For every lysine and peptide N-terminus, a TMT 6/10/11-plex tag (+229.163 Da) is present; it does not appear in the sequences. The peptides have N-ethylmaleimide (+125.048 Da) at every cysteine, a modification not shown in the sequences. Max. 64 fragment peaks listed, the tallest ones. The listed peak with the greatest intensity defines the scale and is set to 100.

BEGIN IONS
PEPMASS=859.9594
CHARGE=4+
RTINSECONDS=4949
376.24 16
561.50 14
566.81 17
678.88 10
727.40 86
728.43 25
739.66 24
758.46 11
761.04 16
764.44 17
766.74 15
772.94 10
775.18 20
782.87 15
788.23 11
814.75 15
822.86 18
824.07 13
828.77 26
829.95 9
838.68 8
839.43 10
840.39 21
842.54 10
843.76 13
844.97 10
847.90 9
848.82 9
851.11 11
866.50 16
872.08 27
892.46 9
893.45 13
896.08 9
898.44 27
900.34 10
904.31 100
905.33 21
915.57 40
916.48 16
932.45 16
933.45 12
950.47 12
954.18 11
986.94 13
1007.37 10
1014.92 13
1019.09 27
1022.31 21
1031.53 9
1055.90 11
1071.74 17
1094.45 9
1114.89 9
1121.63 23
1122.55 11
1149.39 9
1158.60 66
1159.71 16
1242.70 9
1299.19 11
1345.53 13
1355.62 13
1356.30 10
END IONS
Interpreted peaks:
y7 727.40
y8 +L 840.39
y11 +PAL 1121.63
y17²⁺ 847.90
b9²⁺ 758.46
b11²⁺ +LN 872.08
b12²⁺ +S 915.57
b15²⁺ +PTN 1071.74
b16²⁺ +S 1114.89
b19²⁺ +SPA 1242.70
b20²⁺ +L 1299.19
b21²⁺ +L 1355.62
b8 or b17²⁺ 1158.60
y7 isotope 728.43
y11 isotope 1122.55
Assignment: DSFTFSDEKLNSPTNSSPALLPSAVTPR (90%)
Elemental formula: C146[13C]8H244N36[15N]2O50; Share of listed intensity explained: 33%; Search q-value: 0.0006; Protein: Regulator of cell cycle RGCC (Rgcc, Q9DBX1); Species: Mus musculus; Observed mass: 3435.808 Da

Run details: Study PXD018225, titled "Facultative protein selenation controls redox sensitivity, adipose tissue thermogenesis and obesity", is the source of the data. Source organism: Mus musculus. Digestion was done with trypsin. The peptide ions were fragmented by CID; the mass spectrometer was LTQ Orbitrap Velos. Fragment masses are of low resolution, good to about 0.5 m/z.